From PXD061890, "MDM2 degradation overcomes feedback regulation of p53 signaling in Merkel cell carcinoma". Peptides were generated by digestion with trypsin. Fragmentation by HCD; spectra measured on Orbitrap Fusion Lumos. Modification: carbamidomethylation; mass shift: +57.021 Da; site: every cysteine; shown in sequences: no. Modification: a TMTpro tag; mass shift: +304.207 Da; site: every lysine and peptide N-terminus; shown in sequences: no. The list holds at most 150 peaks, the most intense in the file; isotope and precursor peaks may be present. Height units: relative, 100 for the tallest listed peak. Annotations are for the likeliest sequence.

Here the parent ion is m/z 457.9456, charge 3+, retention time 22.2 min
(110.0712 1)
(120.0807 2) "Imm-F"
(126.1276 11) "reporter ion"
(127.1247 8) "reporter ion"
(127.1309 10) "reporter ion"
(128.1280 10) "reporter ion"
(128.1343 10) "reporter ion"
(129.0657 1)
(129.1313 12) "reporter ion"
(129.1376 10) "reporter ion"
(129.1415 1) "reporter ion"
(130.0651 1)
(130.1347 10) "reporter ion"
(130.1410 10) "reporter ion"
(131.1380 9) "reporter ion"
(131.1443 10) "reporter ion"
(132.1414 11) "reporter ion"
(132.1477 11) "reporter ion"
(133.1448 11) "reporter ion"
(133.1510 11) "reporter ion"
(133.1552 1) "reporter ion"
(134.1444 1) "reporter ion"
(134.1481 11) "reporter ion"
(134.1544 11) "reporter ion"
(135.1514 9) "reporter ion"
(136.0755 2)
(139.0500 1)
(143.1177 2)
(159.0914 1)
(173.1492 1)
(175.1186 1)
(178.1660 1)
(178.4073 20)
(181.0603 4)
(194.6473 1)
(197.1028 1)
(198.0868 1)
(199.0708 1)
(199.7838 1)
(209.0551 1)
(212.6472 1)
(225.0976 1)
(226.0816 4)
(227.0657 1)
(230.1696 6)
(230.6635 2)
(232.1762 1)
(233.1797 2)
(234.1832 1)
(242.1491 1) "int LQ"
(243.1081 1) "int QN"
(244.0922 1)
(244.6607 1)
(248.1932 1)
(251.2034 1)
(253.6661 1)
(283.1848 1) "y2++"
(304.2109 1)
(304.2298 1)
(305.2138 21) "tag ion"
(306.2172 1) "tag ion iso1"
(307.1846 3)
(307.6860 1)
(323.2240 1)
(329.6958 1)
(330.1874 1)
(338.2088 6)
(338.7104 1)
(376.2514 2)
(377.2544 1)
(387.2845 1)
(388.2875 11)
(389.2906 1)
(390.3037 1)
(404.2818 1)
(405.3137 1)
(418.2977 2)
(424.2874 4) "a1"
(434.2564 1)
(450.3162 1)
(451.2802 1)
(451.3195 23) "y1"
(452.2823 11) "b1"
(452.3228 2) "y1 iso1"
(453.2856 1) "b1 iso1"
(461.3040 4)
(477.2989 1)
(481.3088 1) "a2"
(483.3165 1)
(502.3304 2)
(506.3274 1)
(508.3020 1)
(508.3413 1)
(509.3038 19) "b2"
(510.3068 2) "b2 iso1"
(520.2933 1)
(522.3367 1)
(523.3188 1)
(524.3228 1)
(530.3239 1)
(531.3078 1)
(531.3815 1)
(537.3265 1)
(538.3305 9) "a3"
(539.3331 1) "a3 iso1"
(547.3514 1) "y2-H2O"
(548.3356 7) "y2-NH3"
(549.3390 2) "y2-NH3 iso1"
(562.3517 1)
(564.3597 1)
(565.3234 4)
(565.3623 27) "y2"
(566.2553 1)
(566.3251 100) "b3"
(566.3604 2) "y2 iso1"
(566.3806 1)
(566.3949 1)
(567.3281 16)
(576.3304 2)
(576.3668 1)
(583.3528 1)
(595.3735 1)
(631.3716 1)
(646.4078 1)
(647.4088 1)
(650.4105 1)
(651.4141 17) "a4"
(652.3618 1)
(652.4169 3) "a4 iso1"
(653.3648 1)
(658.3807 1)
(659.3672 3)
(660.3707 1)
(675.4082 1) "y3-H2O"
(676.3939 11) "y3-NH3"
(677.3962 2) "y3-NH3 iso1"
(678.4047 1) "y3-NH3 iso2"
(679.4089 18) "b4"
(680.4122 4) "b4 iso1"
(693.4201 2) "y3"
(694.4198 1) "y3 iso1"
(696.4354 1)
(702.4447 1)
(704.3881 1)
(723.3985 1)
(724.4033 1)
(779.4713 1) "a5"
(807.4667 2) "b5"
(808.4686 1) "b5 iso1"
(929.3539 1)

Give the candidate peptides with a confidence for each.
FGGLQNK
Conf.: confident, 99%
Could also be: none

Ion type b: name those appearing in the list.
b1, b2, b3, b4 and b5.